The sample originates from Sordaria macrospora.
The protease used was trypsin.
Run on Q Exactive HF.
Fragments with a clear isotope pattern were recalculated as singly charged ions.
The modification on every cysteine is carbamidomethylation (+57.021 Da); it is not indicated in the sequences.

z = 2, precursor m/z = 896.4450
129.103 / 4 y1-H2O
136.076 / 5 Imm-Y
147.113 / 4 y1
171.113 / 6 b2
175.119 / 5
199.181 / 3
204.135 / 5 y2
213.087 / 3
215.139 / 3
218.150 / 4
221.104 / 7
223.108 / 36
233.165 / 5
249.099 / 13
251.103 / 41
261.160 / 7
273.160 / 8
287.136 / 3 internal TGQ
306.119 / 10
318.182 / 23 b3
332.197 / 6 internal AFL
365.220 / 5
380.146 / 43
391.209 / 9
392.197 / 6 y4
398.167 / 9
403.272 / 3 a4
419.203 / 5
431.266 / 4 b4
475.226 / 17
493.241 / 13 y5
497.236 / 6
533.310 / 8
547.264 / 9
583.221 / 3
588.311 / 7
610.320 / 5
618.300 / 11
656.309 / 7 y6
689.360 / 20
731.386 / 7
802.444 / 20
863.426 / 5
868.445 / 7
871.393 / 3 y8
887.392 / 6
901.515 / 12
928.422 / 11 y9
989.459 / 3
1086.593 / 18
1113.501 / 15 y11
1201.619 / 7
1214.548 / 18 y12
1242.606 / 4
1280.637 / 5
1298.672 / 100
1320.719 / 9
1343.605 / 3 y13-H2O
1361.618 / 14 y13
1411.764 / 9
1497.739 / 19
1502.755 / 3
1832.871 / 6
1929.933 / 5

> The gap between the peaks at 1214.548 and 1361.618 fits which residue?
A difference of 147.070 is observed; it matches phenylalanine (F), residue mass 147.068.

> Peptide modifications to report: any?
No, there is none to report.

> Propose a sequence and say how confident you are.
VAFLFTGQGSQYTGMGK
Confidence: 0.99

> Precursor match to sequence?
The calculated m/z is 896.4404, so the error is +5.2 ppm.

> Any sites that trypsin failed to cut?
No missed cleavages.

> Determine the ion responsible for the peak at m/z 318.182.
Ion b3 is the peak at m/z 318.182: the first 3 residues (VAF), charge 1+.